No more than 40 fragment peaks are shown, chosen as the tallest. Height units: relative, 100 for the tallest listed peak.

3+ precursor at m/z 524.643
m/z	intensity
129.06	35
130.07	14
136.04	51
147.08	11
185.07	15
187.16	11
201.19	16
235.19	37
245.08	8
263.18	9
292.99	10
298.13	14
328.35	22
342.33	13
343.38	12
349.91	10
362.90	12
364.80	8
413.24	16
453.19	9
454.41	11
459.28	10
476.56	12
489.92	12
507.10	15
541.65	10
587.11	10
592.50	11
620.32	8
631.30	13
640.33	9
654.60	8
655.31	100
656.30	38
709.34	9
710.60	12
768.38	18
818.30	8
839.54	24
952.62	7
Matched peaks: [(655.31, "y6"), (328.35, "y6²⁺"), (768.38, "y7 +I"), (839.54, "y8 +A"), (952.62, "y9 +L"), (476.56, "y9²⁺"), (263.18, "b2 +VY"), (507.10, "b4 +ED"), (620.32, "b5 +L"), (245.08, "b2-H2O"), (235.19, "a2"), (459.28, "y4 or b8²⁺"), (136.04, "imm. Y"), (656.30, "y6+i")]
Best hit: VYEDLLAIPVVKGR
Reliability: 0.99
Modifications: none; Elemental formula: C73H122N18O20; Cleavages seen: 6 of 13; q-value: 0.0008; Protein: Bifunctional glutamate/proline--tRNA ligase (eprs1.L, A0A8J1KP01); Location: 1465-1478; Species: Xenopus laevis; Observed mass: 1570.907 Da

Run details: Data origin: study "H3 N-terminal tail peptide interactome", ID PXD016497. Source organism: Xenopus laevis. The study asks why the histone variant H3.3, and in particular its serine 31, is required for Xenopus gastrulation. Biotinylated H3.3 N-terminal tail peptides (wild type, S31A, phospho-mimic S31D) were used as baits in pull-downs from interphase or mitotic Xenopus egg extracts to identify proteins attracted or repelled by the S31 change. The sample: material: egg extract; extract: biotinylated H3.3 N-terminal tail peptide pull-down, streptavidin beads. The proteins were cleaved with trypsin. MS/MS on Orbitrap Fusion, fragmentation by HCD. Fragment masses are of low resolution, good to about 0.5 m/z.